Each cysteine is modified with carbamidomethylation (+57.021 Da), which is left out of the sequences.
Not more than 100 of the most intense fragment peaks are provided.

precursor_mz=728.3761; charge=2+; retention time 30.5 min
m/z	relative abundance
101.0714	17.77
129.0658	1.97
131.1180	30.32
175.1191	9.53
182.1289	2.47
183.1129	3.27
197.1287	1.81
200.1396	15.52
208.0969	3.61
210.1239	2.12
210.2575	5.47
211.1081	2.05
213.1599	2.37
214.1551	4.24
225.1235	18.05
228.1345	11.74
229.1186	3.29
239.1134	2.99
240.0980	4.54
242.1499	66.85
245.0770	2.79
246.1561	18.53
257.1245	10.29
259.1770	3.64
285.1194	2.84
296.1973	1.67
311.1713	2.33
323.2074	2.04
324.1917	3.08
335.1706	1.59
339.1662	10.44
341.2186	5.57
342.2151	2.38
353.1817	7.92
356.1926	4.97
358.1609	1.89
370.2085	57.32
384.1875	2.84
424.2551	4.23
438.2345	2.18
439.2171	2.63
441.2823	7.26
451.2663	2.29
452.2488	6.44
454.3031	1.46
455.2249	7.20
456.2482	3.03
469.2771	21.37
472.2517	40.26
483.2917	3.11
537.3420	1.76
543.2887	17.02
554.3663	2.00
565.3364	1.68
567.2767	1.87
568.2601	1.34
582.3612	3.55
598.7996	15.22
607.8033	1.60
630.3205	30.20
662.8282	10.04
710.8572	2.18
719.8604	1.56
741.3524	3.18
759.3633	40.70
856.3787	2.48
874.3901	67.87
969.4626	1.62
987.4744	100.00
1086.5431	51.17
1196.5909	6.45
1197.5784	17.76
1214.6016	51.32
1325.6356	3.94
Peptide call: LQQVLDESAPEAR (prob. 99%)
Mods: none | Elemental formula: C61H102N18O23 | Mass error: +0.8 ppm | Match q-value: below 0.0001 | From protein: ROK family protein (frcR, Q0K140) | Residues: 360-372 | Protein's organism: Cupriavidus necator
Fragment assignments: [(101.0714, "immonium Q"), (175.1191, "y1"), (200.1396, "internal-QV-28"), (213.1599, "internal-VL"), (214.1551, "a2"), (225.1235, "b2-17"), (228.1345, "internal-QV"), (229.1186, "internal-LD"), (242.1499, "b2"), (245.0770, "internal-DE"), (246.1561, "y2"), (257.1245, "internal-QQ"), (341.2186, "internal-QVL"), (342.2151, "a3"), (353.1817, "b3-17"), (356.1926, "internal-QQV"), (358.1609, "internal-LDE"), (370.2085, "b3"), (441.2823, "a4"), (451.2663, "b4-18"), (452.2488, "b4-17"), (455.2249, "y4-17"), (456.2482, "internal-QVLD"), (469.2771, "b4"), (472.2517, "y4"), (543.2887, "y5"), (554.3663, "a5"), (565.3364, "b5-17"), (582.3612, "b5"), (598.7996, "y11-18^2"), (607.8033, "y11^2"), (630.3205, "y6"), (662.8282, "y12-18^2"), (719.8604, "precursor-17^2"), (741.3524, "y7-18"), (759.3633, "y7"), (856.3787, "y8-18"), (874.3901, "y8"), (969.4626, "y9-18"), (987.4744, "y9"), (1086.5431, "y10"), (1196.5909, "y11-18"), (1197.5784, "y11-17"), (1214.6016, "y11"), (1325.6356, "y12-17")]

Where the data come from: The sample material stems from Cupriavidus necator H16. Sample conditions: strain: H16 (DSM 428); genome: GCA_000009285.2; material: whole cells; setting: chemostat steady state; medium: minimal medium, ammonium limitation (fructose carbon source); dilution rate: 0.20 per hour. The sample was digested using trypsin. Fragmentation was carried out by HCD, with Q Exactive HF as the instrument.